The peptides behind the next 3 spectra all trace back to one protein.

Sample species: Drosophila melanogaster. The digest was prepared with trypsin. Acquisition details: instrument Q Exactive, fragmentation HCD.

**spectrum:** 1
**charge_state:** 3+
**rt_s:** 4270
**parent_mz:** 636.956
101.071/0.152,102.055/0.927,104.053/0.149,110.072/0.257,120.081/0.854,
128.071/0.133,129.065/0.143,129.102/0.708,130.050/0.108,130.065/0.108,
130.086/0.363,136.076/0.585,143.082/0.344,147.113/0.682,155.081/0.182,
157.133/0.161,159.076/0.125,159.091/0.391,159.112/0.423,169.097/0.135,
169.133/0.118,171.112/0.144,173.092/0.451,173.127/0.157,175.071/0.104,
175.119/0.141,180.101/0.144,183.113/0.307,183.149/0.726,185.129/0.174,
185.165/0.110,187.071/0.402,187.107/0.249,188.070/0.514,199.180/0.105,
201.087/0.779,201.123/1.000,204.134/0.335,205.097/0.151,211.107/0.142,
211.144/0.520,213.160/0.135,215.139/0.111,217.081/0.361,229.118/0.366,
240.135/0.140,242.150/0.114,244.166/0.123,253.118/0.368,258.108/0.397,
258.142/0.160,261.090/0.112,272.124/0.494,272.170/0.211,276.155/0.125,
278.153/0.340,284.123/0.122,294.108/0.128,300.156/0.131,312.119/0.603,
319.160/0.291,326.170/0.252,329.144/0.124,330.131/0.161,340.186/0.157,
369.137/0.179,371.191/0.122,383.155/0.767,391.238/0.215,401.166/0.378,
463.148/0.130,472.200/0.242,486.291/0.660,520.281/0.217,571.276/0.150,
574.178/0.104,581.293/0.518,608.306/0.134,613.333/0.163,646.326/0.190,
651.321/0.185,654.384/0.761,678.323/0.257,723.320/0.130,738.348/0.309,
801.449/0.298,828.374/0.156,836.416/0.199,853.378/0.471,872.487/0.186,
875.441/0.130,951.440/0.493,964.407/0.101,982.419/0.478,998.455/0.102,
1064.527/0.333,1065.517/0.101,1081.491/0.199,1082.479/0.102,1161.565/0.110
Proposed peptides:
1. AEALGEAGEVEDSMELMK 99%
Explained peaks: 102.055 (immonium E), 104.053 (immonium M), 129.102 (y1-H2O), 130.086 (y1-NH3), 147.113 (y1), 173.092 (a2), 201.087 (b2), 242.150 (ALG internal), 258.108 (GEA internal), 272.124 (b3), 278.153 (y2), 300.156 (LGE internal), 371.191 (EALG internal), 391.238 (y3), 463.148 (EDSM internal), 520.281 (y4), 571.276 (b6), 651.321 (y5), 738.348 (y6), 828.374 (b9), 853.378 (y7), 964.407 (y8-H2O), 982.419 (y8), 1081.491 (y9)

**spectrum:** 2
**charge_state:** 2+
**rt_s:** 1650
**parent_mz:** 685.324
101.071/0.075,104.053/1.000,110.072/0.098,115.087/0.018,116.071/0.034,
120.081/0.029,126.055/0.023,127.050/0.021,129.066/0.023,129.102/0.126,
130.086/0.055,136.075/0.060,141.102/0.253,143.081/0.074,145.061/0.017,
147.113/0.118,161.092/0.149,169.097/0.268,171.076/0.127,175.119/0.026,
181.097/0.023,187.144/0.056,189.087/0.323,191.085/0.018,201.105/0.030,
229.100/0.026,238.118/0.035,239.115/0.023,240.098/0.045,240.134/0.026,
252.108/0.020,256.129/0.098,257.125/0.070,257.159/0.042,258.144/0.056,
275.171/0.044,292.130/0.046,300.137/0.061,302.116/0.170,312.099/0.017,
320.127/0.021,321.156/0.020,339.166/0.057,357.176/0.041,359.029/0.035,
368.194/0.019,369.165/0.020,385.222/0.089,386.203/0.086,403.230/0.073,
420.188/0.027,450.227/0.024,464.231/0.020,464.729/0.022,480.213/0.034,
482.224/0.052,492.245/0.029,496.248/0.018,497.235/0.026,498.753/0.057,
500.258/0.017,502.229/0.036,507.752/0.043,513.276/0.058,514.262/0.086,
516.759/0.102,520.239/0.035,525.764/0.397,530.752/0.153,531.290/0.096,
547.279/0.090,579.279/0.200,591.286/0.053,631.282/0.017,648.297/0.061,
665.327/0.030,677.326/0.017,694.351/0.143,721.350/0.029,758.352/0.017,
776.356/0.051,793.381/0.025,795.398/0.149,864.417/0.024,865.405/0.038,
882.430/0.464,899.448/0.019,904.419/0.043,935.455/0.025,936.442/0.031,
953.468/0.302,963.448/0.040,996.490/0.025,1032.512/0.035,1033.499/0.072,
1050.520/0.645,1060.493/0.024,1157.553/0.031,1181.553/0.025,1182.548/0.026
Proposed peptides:
1. TSMPASTYQQQK 99%
Explained peaks: 101.071 (immonium Q), 104.053 (immonium M), 129.102 (y1-H2O), 130.086 (y1-NH3), 136.075 (immonium Y), 141.102 (PA-CO internal), 147.113 (y1), 161.092 (a2), 169.097 (PA internal), 171.076 (b2-H2O), 189.087 (b2), 201.105 (MP-CO internal), 229.100 (MP internal), 238.118 (PAS-H2O internal), 256.129 (PAS internal), 257.125 (QQ internal), 257.159 (y2-H2O), 258.144 (y2-NH3), 275.171 (y2), 292.130 (a3), 300.137 (MPA internal), 302.116 (b3-H2O), 320.127 (b3), 357.176 (PAST internal), 385.222 (y3-H2O), 386.203 (y3-NH3), 403.230 (y3), 420.188 (YQQ internal), 513.276 (y4-H2O), 514.262 (y4-NH3), 516.759 (y9-H2O²⁺), 520.239 (PASTY internal), 525.764 (y9²⁺), 531.290 (y4), 591.286 (y10²⁺), 648.297 (PASTYQ internal), 677.326 (y5-NH3), 694.351 (y5), 795.398 (y6), 864.417 (y7-H2O), 865.405 (y7-NH3), 882.430 (y7), 935.455 (y8-H2O), 936.442 (y8-NH3), 953.468 (y8), 1032.512 (y9-H2O), 1033.499 (y9-NH3), 1050.520 (y9), 1181.553 (y10), 1182.548 (y10 iso1)

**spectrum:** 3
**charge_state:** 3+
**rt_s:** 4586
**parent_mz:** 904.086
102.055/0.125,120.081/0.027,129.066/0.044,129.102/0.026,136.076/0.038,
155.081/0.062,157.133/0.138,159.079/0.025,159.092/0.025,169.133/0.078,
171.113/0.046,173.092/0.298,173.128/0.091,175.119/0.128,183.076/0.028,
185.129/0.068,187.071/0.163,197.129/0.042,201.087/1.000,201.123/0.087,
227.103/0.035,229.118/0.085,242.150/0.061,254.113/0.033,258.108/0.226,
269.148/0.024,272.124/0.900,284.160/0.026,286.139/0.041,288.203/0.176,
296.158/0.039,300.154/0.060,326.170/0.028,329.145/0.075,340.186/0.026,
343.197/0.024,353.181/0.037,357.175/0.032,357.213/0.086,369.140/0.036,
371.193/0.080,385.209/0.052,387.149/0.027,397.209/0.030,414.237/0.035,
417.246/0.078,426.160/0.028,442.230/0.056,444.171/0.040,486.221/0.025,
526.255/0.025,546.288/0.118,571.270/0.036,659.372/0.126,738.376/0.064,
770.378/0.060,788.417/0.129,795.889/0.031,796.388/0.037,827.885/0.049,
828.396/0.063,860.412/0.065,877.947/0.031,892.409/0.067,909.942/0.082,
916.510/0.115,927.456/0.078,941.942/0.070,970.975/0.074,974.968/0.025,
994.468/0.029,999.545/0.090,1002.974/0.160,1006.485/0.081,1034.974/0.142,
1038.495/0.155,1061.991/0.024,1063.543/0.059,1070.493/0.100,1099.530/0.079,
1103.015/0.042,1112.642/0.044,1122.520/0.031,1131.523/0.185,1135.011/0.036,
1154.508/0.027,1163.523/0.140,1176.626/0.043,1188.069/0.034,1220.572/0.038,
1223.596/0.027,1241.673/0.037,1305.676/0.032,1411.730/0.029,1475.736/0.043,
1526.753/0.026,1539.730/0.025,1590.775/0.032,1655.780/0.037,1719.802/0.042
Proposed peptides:
1. AEALGEAGEVEDSM(ox)ELM(ox)KEIEELR 99%
Explained peaks: 102.055 (immonium E), 129.066 (AG internal), 157.133 (AL-CO internal), 171.113 (LG internal), 173.092 (a2), 175.119 (y1), 183.076 (b2-H2O), 185.129 (AL internal), 187.071 (GE internal), 201.087 (b2), 201.123 (EV-CO internal), 229.118 (EV internal), 242.150 (ALG internal), 254.113 (b3-H2O), 258.108 (GEA internal), 272.124 (b3), 286.139 (GEV internal), 288.203 (y2), 300.154 (LGE internal), 357.175 (AGEV internal), 357.213 (a4), 371.193 (EALG internal), 385.209 (b4), 387.149 (EAGE internal), 414.237 (a5), 417.246 (y3), 442.230 (b5), 546.288 (y4), 571.270 (b6), 659.372 (y5), 738.376 (y12-CH4SO²⁺), 770.378 (y12²⁺), 788.417 (y6), 795.889 (y13-CH4SO²⁺), 796.388 (y13-CH4SO²⁺ iso1), 827.885 (y13²⁺), 860.412 (y14-CH4SO²⁺), 892.409 (y14²⁺), 909.942 (y15-CH4SO²⁺), 916.510 (y7), 941.942 (y15²⁺), 999.545 (y8-CH4SO), 1002.974 (y17-CH4SO²⁺), 1034.974 (y17²⁺), 1038.495 (y18-CH4SO²⁺), 1063.543 (y8), 1070.493 (y18²⁺), 1103.015 (y19-CH4SO²⁺), 1131.523 (y20-CH4SO²⁺), 1135.011 (y19²⁺), 1154.508 (y20-H2O²⁺), 1163.523 (y20²⁺), 1176.626 (y9), 1241.673 (y10-CH4SO), 1305.676 (y10), 1475.736 (y12-CH4SO), 1539.730 (y12), 1590.775 (y13-CH4SO), 1719.802 (y14-CH4SO)

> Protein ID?
Putative RNA-binding protein Alsin2 (Alsin2, Q9VVI1).

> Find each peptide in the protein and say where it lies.
AEALGEAGEVEDSMELMK (145-162), AEALGEAGEVEDSMELMKEIEELR (145-168), TSMPASTYQQQK (180-191).

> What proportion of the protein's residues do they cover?
Coverage 9% (36/420 residues).